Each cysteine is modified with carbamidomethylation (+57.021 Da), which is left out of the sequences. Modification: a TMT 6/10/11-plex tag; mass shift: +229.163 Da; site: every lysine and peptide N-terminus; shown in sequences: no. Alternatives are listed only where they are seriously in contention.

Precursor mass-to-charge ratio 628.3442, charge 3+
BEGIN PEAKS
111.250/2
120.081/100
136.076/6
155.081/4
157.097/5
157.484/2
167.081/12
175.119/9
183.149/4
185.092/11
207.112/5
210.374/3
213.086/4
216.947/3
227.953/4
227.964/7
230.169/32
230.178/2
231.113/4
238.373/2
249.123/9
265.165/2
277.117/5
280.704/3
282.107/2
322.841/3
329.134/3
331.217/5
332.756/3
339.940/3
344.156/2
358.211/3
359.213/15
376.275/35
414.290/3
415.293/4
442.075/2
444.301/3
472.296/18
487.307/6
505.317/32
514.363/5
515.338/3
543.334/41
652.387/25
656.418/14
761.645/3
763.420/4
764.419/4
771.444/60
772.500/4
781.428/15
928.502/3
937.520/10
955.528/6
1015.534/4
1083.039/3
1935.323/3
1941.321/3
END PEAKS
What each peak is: y(1) 376.275; y(2) 505.317; y(3) 652.387; y(4) 781.428; y(5) 928.502; y(6) 1015.534; b(1) 359.213; b(2) 472.296; b(3) 543.334; b(4) 656.418; b(5) 771.444; b(7) 955.528; y(2)-H2O 487.307; y(4)-H2O 763.420; b(7)-H2O 937.520; a(1) 331.217; a(2) 444.301; a(3) 515.338; internal PS-CO 157.097; internal PS-H2O 167.081; internal PS 185.092; internal DP 213.086; internal FE-CO 249.123; internal FE 277.117; imm. F 120.081; cleaved tag 230.169
Sequence: ELAIDPSFEFEK
ID confidence: 99%
Elemental formula: C82[13C]8H137N15[15N]2O26
Theoretical neutral mass: 1882.0130 Da
Precursor mass error: -1.2 ppm
Share of listed intensity explained: 81%
Cleavages seen: 11 of 11
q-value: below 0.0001
Source protein: Probable ribosome biogenesis protein RLP24 (RpL24-like, Q9VGN9)
Position in protein: 62-73
Neutral mass: 1882.011 Da

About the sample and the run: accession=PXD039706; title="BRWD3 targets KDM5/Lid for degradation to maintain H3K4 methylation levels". Sample source (organism): Drosophila melanogaster. Conditions of this sample: material: embryos; time: 18-24 h after egg laying; extract: anti-HA immunoprecipitation; mixed conditions: BRWD3-HA IP and Oregon-R control IP, 3 replicates each. Protein digestion was performed with trypsin. Which instrument and fragmentation? Orbitrap Fusion and HCD.